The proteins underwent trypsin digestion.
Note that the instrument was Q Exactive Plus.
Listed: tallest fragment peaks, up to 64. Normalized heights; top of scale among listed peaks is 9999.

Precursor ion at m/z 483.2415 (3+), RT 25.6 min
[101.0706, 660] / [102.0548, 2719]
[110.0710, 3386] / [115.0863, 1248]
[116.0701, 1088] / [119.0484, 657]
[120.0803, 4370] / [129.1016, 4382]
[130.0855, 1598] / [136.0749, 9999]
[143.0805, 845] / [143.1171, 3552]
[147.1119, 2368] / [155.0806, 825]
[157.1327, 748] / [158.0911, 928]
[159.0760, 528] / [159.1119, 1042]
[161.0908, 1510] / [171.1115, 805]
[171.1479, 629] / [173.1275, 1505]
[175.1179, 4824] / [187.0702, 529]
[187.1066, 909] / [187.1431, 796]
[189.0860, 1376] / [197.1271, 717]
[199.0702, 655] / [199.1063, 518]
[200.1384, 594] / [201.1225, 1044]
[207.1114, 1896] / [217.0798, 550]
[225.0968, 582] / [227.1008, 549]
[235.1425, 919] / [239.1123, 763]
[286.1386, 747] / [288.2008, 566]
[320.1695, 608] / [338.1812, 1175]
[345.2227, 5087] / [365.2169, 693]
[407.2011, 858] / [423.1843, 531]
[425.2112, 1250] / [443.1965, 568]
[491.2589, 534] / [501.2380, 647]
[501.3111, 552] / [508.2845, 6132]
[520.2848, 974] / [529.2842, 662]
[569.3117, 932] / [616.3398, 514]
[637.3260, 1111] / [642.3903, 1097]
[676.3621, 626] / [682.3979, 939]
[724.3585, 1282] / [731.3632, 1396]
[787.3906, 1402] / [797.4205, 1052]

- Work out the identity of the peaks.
  175.12 y1 | 288.20 y2 | 345.22 y3 | 508.28 y4 | 637.33 y5 | 201.12 b2 | 338.18 b3 | 425.21 b4 | 724.36 b7 | 158.09 y1-NH3 | 491.26 y4-NH3 | 320.17 b3-H2O | 407.20 b4-H2O | 520.28 b5-H2O | 173.13 a2 | 143.12 internal GI-CO | 159.08 internal AD-CO | 171.11 internal GI | 187.07 internal AD | 189.09 internal SE-CO | 199.07 internal SE-H2O | 217.08 internal SE | 225.10 internal HS | 239.11 internal TH | 102.05 imm E | 110.07 imm H | 136.07 imm Y

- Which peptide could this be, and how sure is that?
    VTHSIADSEYGIR 0.90

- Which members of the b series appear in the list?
  b2, b3, b4 and b7.

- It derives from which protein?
  Galactokinase (GALK1, B7G669), residues 227 to 239.